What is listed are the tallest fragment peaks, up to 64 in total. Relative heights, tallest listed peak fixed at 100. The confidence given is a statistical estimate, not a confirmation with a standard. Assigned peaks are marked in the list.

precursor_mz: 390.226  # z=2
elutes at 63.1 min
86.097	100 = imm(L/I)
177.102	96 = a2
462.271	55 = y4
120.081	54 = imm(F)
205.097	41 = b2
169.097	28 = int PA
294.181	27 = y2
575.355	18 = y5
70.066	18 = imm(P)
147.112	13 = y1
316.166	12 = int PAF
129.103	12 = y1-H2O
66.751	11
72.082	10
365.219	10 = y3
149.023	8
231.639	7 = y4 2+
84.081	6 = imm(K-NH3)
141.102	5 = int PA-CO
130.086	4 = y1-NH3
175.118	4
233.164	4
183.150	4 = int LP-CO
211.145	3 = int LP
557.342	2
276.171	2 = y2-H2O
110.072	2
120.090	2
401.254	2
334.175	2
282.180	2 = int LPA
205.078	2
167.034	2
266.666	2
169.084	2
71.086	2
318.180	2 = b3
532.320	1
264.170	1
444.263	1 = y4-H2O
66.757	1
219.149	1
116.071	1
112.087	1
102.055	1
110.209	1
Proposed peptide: GFLPAFK [99%]
Modified residues: none
Elemental formula: C40H58N8O8
Monoisotopic mass: 778.4378 Da
Matched intensity: 89%
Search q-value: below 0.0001
Protein match: Cytosol aminopeptidase N-terminal domain protein (MXAN_4760, Q1D351)
Protein positions: 136-142

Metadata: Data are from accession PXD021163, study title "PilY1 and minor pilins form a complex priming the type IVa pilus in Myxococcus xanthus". The sample was obtained from Myxococcus xanthus DK 1622. Sample conditions: strain: DK1622 derivative. Enzyme: trypsin. The data come from Q Exactive.